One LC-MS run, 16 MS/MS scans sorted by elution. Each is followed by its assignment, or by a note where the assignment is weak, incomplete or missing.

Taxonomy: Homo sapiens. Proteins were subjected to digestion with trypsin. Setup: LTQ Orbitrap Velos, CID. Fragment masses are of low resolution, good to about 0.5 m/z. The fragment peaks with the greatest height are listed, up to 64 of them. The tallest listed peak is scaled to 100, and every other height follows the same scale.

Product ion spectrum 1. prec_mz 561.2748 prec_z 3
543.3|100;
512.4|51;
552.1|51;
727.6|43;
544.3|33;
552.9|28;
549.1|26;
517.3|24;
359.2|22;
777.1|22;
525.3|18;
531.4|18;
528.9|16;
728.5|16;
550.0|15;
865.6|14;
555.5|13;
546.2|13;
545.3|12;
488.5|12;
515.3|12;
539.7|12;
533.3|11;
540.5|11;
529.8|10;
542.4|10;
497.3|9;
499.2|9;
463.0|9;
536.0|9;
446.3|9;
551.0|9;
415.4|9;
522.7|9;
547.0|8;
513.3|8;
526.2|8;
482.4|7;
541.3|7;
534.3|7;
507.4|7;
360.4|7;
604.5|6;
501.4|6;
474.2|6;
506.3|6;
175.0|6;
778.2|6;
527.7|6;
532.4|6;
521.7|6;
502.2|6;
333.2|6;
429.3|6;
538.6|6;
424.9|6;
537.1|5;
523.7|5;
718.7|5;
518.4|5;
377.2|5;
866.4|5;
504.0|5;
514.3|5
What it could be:
- KVFVEDDENSSQKR with an M+1 precursor, probability 0.99
Elemental formula: C70H113N21O27 | Calculated mass: 1679.8115 Da | Intensity explained: 13% | Stretches of unproven order: F3-V4, E8-K13
Ions assigned: 175.0 y1 | 424.9 y7 2+ | 446.3 a4 | 474.2 b4 | 539.7 y9 2+ | 604.5 y10 2+ | 727.6 y12 2+ | 777.1 y13 2+

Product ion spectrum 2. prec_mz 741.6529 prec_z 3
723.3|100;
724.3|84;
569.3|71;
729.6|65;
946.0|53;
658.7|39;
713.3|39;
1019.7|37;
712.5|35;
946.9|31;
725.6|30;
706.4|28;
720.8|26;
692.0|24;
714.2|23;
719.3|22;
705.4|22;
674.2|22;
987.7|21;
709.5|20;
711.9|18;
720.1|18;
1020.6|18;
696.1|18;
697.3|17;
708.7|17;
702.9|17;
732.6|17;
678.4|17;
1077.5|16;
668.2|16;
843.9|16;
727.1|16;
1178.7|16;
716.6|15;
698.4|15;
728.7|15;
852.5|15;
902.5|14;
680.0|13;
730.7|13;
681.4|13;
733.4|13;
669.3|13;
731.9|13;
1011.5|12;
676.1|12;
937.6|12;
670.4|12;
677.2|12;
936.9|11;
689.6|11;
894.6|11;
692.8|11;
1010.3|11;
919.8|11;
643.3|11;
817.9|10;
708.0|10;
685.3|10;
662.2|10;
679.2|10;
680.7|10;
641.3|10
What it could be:
- SPM(ox)STNSSVHTGSDVEQDAEK with an M+1 precursor, probability 0.85
- SP(ox)MSTNSSVHTGSDVEQDAEK with an M+1 precursor, probability 0.10
Localization is not certain.
Elemental formula: C87H140N26O40S | Calculated mass: 2220.9441 Da | Intensity explained: 18% | Stretches of unproven order: T5-S8, H10-T11, G12-D14, E16-K21
Ions assigned, taking the likeliest candidate: 658.7 y12 2+ | 702.9 b14 2+ | 708.0 y13 2+ | 712.5 y20 3+ | 719.3 y6 | 902.5 y17 2+ | 946.0 y18 2+ | 1019.7 y19 2+ | 1077.5 y10

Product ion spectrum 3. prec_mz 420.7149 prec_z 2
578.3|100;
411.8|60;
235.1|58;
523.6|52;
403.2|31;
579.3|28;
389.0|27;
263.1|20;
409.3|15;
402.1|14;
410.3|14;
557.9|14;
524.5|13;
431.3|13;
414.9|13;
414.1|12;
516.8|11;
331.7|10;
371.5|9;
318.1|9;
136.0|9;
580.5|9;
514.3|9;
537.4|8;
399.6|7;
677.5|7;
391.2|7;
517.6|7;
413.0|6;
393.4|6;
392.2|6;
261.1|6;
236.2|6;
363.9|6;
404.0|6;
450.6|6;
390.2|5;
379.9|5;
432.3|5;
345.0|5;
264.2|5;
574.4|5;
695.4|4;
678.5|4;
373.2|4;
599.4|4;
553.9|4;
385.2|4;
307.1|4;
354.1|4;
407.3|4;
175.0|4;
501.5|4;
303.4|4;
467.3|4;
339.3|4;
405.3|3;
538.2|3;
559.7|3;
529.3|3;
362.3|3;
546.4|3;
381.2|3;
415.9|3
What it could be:
- YVM(ox)LGNK, probability 0.98
Elemental formula: C37H61N9O11S | Calculated mass: 839.4211 Da | Intensity explained: 40% | Stretches of unproven order: Y1-V2, N6-K7
Ions assigned: 235.1 a2 | 261.1 y2 | 263.1 b2 | 318.1 y3 | 411.8 parent-H2O 2+ | 431.3 y4 | 432.3 y4 isotope | 578.3 y5 | 579.3 y5 isotope

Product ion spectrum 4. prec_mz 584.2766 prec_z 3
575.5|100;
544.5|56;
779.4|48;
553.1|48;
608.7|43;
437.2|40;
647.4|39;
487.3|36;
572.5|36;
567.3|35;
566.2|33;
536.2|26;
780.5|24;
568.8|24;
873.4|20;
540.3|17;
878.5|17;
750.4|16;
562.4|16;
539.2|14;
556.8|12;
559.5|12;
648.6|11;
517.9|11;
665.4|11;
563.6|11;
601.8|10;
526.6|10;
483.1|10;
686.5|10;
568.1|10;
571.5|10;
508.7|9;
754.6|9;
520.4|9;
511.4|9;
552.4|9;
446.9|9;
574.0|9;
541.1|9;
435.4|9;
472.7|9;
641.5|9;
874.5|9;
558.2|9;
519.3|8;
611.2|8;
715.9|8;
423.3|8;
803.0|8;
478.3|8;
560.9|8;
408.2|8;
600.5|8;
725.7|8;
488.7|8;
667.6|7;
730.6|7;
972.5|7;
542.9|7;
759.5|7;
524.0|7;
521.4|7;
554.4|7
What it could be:
- PHSLPDPEVNEQSSSK, probability 0.99
Elemental formula: C73H115N21O29 | Calculated mass: 1749.8170 Da | Intensity explained: 35% | Stretches of unproven order: P1-L4, P5-D6, P7-E8
Ions assigned: 408.2 y4 | 435.4 b4 | 437.2 b8 2+ | 519.3 y5-NH3 | 536.2 y5 | 553.1 y10 2+ | 608.7 b11 2+ | 647.4 b6 | 648.6 b6 isotope | 665.4 y6 | 779.4 y7 | 780.5 y7 isotope | 803.0 b15 2+ | 873.4 b8 | 874.5 b8 isotope | 878.5 y8 | 972.5 b9

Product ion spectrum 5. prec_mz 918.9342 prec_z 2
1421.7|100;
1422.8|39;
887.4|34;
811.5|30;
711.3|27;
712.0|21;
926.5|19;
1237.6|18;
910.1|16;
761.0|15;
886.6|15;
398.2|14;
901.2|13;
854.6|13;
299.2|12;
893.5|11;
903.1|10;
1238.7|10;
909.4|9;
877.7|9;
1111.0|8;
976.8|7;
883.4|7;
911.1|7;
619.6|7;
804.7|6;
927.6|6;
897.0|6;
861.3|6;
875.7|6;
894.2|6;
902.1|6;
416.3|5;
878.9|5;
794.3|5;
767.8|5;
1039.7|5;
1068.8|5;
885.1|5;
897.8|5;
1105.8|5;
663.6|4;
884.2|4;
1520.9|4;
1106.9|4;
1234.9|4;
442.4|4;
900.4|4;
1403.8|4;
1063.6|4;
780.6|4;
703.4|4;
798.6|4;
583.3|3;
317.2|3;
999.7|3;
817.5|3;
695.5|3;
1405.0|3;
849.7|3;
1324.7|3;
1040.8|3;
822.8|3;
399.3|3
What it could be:
- SQTVPSPTIN(deam)NSGQYSR, probability 0.60
- SQTVPSPTINN(deam)SGQYSR, probability 0.20
- SQTVPSPTINNSGQ(deam)YSR, probability 0.15
Localization is not certain.
Ions assigned, taking the likeliest candidate: 299.2 b3-H2O | 317.2 b3 | 398.2 b4-H2O | 416.3 b4 | 583.3 b6-NH3 | 711.3 y13 2+ | 761.0 y14 2+ | 780.6 b8-H2O | 794.3 y7-NH3 | 798.6 b8 | 811.5 y7 or y15 2+ | 875.7 y16 2+ | 893.5 b9-H2O | 909.4 y8-NH3 | 910.1 parent-H2O 2+ | 926.5 y8 | 927.6 y8 isotope | 1039.7 y9 | 1040.8 y9 isotope | 1237.6 y11 | 1238.7 y11 isotope | 1324.7 y12 | 1403.8 y13-H2O | 1405.0 y13-H2O isotope | 1421.7 y13 | 1422.8 y13 isotope | 1520.9 y14

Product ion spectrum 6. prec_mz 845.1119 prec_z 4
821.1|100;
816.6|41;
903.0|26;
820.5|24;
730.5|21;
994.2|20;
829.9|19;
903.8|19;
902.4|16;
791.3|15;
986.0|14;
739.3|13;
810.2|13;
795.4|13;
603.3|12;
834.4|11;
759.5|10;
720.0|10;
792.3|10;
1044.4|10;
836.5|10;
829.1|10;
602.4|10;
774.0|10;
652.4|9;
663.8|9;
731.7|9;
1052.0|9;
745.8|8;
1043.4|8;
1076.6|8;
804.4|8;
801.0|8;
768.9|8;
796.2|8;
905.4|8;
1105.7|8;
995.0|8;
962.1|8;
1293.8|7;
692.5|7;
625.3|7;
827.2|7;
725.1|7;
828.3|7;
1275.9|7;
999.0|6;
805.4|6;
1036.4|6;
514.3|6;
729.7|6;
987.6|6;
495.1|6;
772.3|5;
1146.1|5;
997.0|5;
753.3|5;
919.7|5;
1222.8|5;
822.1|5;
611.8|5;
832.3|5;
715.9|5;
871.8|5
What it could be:
- TPFKDEIDEFANS(ph)PSEDKEESM(ox)EIHATGK, probability 0.45
- TPFKDEIDEFANSPS(ph)EDKEESM(ox)EIHATGK, probability 0.05
Localization is not certain.
Ions assigned, taking the likeliest candidate: 611.8 b10 2+ | 745.8 y13 2+ | 810.2 y14 2+ | 821.1 parent-H3PO4 4+ | 836.5 b14 2+ | 902.4 y8 | 986.0 y17 2+ | 994.2 y18-H3PO4 2+ | 1043.4 y18 2+ | 1146.1 b20-H3PO4 2+ | 1293.8 b11

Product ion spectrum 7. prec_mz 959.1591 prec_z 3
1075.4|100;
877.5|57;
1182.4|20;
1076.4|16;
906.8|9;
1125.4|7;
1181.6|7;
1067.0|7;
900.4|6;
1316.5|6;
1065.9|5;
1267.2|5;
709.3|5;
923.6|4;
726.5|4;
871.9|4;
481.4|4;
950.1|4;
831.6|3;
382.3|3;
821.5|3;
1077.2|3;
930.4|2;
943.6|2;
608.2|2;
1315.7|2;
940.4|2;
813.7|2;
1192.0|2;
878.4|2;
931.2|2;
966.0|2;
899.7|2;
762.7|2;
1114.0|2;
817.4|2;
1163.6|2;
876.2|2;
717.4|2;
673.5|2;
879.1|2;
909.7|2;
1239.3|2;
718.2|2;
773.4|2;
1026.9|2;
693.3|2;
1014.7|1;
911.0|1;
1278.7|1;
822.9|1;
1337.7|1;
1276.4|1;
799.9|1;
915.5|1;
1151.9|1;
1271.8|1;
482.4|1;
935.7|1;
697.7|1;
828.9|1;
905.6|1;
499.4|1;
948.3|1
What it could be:
- SASPGINVPPGTN(deam)RPGLGQNENLSAIEGK, probability 0.50
- SASPGINVPPGTNRPGLGQ(deam)NENLSAIEGK, probability 0.30
Localization is not certain.
Ions assigned, taking the likeliest candidate: 709.3 b8-NH3 | 726.5 b8 | 831.6 y8 | 877.5 y26 3+ | 906.8 y27 3+ | 1075.4 y21 2+ | 1125.4 y22 2+ | 1182.4 y23 2+ | 1267.2 y25 2+ | 1315.7 y26 2+

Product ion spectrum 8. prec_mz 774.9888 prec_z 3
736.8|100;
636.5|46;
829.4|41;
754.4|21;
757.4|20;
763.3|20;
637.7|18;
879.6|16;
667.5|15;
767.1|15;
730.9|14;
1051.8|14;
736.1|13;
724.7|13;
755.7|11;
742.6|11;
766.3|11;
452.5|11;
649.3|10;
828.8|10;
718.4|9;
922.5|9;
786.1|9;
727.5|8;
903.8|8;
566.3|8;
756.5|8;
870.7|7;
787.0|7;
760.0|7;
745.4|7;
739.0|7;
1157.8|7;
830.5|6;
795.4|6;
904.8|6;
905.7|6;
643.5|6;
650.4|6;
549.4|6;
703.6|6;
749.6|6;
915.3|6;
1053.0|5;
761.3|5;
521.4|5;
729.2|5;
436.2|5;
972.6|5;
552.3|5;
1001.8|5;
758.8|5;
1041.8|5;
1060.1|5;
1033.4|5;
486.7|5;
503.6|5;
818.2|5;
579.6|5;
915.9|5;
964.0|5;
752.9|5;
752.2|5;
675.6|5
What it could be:
- YSEWTSPAEDSS(ph)PGISLSSSR, probability 0.80
- YSEWTSPAEDS(ph)SPGISLSSSR, probability 0.15
Localization is not certain.
Ions assigned, taking the likeliest candidate: 452.5 y9 2+ | 566.3 b4 | 579.6 y11 2+ | 636.5 y6 | 637.7 y6 isotope | 667.5 b5 | 736.8 y14 2+ or y15-H3PO4 2+ | 739.0 b14-H3PO4 2+ | 742.6 parent-H3PO4 3+ | 749.6 y7 | 754.4 b6 | 879.6 y17 2+ | 903.8 y9 | 922.5 b8 | 1157.8 y11

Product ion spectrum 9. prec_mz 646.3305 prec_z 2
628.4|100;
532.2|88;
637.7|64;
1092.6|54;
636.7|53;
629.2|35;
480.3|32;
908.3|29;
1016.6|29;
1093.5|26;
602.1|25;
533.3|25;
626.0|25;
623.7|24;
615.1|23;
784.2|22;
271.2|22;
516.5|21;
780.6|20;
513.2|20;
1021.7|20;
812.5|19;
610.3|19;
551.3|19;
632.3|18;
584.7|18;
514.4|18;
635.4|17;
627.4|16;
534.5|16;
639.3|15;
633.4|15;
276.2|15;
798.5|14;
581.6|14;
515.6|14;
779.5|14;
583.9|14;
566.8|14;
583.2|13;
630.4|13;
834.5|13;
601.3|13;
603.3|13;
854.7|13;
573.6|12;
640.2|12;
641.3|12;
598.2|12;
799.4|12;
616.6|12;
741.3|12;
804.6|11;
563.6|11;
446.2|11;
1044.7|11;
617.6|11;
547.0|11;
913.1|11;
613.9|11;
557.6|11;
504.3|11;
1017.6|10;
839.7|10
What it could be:
- AQALEDLAGFKE, probability 0.99
Elemental formula: C57H90N14O20 | Calculated mass: 1290.6456 Da | Intensity explained: 40% | Stretches of unproven order: A1-Q2, G9-F10, K11-E12
Ions assigned: 271.2 b3 | 276.2 y2 | 480.3 y4 | 513.2 b5 | 547.0 y10 2+ | 551.3 y5 | 610.3 b6-H2O | 628.4 b6 | 629.2 b6 isotope | 637.7 parent-H2O 2+ | 779.5 y7 | 812.5 b8 | 908.3 y8 | 1016.6 b10 | 1017.6 b10 isotope | 1021.7 y9 | 1092.6 y10 | 1093.5 y10 isotope

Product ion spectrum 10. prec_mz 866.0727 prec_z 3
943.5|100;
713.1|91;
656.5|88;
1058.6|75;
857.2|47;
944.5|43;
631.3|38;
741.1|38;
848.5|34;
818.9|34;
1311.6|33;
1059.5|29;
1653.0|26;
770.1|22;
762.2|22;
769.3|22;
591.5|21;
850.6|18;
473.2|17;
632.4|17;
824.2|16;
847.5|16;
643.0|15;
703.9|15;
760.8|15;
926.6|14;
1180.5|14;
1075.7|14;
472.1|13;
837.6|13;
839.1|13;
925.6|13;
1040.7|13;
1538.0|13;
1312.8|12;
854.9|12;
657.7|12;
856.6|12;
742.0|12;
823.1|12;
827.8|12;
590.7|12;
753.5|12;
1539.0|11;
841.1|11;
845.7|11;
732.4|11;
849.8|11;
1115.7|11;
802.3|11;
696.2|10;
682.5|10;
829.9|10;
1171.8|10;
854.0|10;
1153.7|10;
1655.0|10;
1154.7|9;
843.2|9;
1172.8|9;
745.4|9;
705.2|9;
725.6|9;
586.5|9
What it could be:
- TPYTPNSQYQMLLDPTNPSAGTAK with an M+1 precursor, probability 0.70
- TPYTPN(deam)SQYQMLLDPTNPSAGTAK, probability 0.10
Ions assigned, taking the likeliest candidate: 586.5 y12 2+ | 631.3 y7 | 632.4 y7 isotope | 643.0 y13 2+ | 656.5 b11 2+ | 703.9 b12-H2O 2+ | 713.1 b12 2+ | 745.4 y8 | 769.3 b13 2+ | 854.0 y16 2+ | 943.5 y10 | 944.5 y10 isotope | 1058.6 y11 | 1059.5 y11 isotope | 1180.5 b10 or b22-H2O 2+ | 1311.6 b11 | 1312.8 b11 isotope

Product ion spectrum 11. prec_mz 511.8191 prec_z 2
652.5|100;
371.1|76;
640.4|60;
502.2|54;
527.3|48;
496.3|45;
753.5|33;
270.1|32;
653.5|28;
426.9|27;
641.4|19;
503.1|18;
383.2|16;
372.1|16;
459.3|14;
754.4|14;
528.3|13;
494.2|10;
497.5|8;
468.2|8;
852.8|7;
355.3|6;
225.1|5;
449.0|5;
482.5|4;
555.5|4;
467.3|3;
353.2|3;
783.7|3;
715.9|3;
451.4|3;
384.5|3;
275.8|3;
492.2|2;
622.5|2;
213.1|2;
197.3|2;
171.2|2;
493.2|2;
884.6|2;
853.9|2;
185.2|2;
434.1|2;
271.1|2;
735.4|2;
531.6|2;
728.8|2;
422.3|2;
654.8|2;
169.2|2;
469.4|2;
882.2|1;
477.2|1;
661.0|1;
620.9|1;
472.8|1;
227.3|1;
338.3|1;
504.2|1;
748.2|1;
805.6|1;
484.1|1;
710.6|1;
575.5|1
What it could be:
- GLVLLRPPAS, probability 0.99
Elemental formula: C47H83N13O12 | Calculated mass: 1021.6284 Da | Intensity explained: 75% | Stretches of unproven order: G1-L2, P7-A9
Ions assigned: 171.2 b2 | 270.1 b3 | 353.2 y4-H2O | 355.3 a4 | 371.1 y4 | 372.1 y4 isotope | 383.2 b4 | 426.9 y8 2+ | 459.3 b9 2+ | 496.3 b5 | 527.3 y5 | 528.3 y5 isotope | 622.5 y6-H2O | 640.4 y6 | 641.4 y6 isotope | 652.5 b6 | 653.5 b6 isotope | 753.5 y7 | 754.4 y7 isotope

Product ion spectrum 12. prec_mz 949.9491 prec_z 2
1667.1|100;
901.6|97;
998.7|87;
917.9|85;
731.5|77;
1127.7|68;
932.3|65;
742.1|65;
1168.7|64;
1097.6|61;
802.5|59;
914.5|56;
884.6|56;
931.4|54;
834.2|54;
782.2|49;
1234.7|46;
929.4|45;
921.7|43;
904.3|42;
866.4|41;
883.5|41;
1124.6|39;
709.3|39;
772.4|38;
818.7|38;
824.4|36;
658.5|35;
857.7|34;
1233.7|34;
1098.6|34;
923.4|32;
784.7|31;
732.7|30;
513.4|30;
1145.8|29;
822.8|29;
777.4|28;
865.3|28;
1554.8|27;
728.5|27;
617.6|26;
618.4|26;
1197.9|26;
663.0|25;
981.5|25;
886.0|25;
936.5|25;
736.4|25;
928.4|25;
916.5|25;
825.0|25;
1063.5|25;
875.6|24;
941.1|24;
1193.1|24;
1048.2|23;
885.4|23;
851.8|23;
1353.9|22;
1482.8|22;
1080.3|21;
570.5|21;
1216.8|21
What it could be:
- ASSDGPAGEEPVAGQEALTL, probability 0.90
Elemental formula: C79H127N21O33 | Calculated mass: 1897.8905 Da | Intensity explained: 26% | Stretches of unproven order: A1-E9, P11-V12, G14-E16, A17-L20
Ions assigned: 731.5 y7 | 732.7 y7 isotope | 772.4 b9 | 802.5 y8 | 901.6 y9 or b10 | 941.1 parent-H2O 2+ | 998.7 y10 | 1097.6 b12 | 1098.6 b12 isotope | 1127.7 y11 | 1168.7 b13 | 1482.8 b16

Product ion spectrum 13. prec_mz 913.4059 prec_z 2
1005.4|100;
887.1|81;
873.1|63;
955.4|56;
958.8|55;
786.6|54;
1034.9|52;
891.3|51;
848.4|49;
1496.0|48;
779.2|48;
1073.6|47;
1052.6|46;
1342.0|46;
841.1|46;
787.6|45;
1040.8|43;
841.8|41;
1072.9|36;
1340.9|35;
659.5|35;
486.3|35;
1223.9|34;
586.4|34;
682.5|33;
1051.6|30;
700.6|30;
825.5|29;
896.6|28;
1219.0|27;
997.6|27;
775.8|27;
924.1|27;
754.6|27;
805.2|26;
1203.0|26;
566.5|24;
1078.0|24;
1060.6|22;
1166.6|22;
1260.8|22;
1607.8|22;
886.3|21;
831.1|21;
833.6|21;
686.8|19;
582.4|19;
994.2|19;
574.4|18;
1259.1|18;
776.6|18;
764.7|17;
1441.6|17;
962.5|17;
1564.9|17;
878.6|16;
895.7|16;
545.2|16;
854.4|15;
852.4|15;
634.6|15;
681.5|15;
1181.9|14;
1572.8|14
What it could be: no reliable match

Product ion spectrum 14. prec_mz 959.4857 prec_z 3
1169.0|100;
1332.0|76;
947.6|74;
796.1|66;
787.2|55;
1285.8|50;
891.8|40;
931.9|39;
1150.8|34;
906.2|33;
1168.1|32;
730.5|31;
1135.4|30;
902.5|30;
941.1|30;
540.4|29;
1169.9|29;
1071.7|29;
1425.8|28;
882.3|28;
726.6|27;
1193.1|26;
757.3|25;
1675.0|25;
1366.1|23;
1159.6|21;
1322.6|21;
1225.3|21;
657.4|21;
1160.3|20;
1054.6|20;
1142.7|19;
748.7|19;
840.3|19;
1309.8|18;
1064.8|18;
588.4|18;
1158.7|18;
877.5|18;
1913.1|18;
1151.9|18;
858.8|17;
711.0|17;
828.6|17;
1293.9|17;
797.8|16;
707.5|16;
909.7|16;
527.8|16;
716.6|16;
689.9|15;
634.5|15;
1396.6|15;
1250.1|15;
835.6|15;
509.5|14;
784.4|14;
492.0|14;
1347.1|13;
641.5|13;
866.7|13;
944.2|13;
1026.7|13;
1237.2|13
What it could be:
- TLPDIPSSGSTTQPLSTQDNSEVLFLK with an M+1 precursor, probability 0.75
Ions assigned: 540.4 b5 | 634.5 b13-H2O 2+ | 748.7 y6 | 787.2 y14-H2O 2+ | 796.1 y14 2+ | 835.6 y7 | 1064.8 y9 | 1169.0 y22 2+ | 1225.3 y23 2+ | 1285.8 b13 | 1293.9 y11

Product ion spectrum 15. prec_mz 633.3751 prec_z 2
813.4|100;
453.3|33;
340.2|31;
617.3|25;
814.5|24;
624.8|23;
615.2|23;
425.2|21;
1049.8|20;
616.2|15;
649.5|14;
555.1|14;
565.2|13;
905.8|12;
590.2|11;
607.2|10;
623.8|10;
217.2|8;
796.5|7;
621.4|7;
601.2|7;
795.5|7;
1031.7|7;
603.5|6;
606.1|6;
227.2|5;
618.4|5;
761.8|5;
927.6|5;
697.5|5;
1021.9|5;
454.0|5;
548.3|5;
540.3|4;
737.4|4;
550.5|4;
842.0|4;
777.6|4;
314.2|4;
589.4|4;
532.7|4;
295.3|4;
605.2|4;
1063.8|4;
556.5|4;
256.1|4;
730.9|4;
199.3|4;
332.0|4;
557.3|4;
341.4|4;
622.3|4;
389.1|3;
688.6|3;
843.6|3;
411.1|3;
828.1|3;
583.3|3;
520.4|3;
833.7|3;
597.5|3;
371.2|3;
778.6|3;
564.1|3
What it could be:
- LLLIPVQQGSPT, probability 0.99
Elemental formula: C58H100N14O17 | Calculated mass: 1264.7391 Da | Intensity explained: 50% | Stretches of unproven order: Q8-S10, P11-T12
Ions assigned: 199.3 a2 | 217.2 y2 | 227.2 b2 | 340.2 b3 | 425.2 a4 | 453.3 b4 | 550.5 b5 | 617.3 y6 | 618.4 y6 isotope | 649.5 b6 | 777.6 b7 | 813.4 y8 | 814.5 y8 isotope | 1031.7 b10-H2O | 1049.8 b10

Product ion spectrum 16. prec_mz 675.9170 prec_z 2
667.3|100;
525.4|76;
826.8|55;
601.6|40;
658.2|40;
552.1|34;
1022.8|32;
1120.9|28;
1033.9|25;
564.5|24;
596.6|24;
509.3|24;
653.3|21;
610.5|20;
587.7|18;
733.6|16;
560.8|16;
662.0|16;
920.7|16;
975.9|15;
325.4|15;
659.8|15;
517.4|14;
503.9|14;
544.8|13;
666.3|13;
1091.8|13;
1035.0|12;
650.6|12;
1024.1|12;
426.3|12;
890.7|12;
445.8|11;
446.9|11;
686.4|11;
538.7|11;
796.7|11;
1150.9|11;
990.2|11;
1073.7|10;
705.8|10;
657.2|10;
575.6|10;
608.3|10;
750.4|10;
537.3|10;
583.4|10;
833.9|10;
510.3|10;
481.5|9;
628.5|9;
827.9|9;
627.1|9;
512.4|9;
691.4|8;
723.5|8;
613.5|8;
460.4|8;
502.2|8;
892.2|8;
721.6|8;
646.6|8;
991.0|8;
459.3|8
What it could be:
- VTKPVPAGGLLSVL, probability 0.99
Elemental formula: C63H111N15O17 | Calculated mass: 1349.8282 Da | Intensity explained: 42% | Stretches of unproven order: V1-T2, P4-V5, P6-A7, G9-L10, V13-L14
Ions assigned: 525.4 b5 | 601.6 y6 | 658.2 y7 | 667.3 parent-H2O 2+ | 733.6 b8-NH3 | 826.8 y9 | 827.9 y9 isotope | 920.7 b10 | 1022.8 y11 | 1033.9 b11 | 1035.0 b11 isotope | 1120.9 b12 | 1150.9 y12